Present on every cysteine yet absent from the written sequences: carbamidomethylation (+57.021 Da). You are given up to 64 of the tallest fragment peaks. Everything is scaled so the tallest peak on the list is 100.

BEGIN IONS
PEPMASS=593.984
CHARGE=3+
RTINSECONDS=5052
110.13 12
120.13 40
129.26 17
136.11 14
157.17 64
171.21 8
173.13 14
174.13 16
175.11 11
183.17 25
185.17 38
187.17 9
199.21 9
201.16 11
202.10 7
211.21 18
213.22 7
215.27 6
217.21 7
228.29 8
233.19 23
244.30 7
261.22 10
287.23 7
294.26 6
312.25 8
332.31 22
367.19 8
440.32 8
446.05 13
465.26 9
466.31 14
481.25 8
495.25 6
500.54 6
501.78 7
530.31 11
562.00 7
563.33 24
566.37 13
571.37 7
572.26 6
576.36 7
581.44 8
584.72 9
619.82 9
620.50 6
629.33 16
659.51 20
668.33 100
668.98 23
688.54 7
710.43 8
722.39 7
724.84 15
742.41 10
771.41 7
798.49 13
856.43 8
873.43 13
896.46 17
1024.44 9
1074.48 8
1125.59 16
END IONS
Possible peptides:
- AIFLPLTQWEDKYR | 0.65
- AIFIPLTQWEDKYR | 0.30
The I/L forms fit the peaks equally well.
Ions assigned for the first candidate: 668.33 = y10^2 | 157.17 = a2 or y1-H2O | 120.13 = F immonium | 185.17 = b2 | 563.33 = y8^2 or y4-H2O | 332.31 = b3 | 659.51 = y10-H2O^2 | 896.46 = y6 | 1125.59 = y8 | 724.84 = y11^2 | 136.11 = Y immonium | 466.31 = y3 | 798.49 = y12^2 | 446.05 = y10^3 | 175.11 = y1 | 619.82 = y9^2 | 1024.44 = y7 | 581.44 = y4 | 710.43 = y5

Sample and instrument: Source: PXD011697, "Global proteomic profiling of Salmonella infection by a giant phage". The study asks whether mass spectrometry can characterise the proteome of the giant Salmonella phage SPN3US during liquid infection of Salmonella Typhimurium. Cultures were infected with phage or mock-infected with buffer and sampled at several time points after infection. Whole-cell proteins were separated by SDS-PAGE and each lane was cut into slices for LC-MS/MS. Sample details: organism: Salmonella enterica serovar Typhimurium; material: cells; medium: M9CA medium with glucose. The peptides come from proteins digested with trypsin. Spectrometer: Orbitrap Fusion Lumos. Expect fragment mass errors of up to 0.5 m/z.